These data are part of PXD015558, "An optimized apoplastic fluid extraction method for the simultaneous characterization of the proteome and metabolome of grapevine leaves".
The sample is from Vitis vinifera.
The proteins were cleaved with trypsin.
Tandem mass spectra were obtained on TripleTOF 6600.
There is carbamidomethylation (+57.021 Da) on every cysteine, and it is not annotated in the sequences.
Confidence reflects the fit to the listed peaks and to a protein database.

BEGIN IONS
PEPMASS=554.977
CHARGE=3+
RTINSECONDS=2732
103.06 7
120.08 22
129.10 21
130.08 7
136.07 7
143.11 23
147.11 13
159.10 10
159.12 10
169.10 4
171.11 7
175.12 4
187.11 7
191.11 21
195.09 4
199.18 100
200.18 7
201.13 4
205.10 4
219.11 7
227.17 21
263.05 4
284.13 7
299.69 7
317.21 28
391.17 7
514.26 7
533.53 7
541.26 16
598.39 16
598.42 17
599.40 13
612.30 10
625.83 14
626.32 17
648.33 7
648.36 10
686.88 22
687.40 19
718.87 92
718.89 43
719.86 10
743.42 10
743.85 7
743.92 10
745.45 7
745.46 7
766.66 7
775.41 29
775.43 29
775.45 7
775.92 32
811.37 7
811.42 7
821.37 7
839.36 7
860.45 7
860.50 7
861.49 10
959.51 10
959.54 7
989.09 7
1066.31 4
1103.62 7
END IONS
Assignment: LLSVM[Oxidation]DKDFPALGLK, confident, 99%
Mods: oxidation on M5; Calculated monoisotopic mass: 1661.9062 Da; Explained intensity: 51%; Bonds covered: 8 of 14; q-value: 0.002; Neutral mass: 1661.909 Da; Order taken from the database: S3-V4, D6-K7, P10-L12, G13-K15
Assigned peaks: 317.21 is y3, 598.39 is y6, 299.69 is y6^2, 745.46 is y7, 860.50 is y8, 1103.62 is y10, 625.83 is y11^2, 718.87 is y13^2, 775.41 is y14^2, 227.17 is b2, 129.10 is y1-H2O, 130.08 is y1-NH3, 686.88 is y13-CH4SO^2, 743.42 is y14-CH4SO^2, 199.18 is a2, 120.08 is imm. F, 599.40 is y6 iso1, 743.92 is y14-CH4SO^2 iso1, 775.92 is y14^2 iso1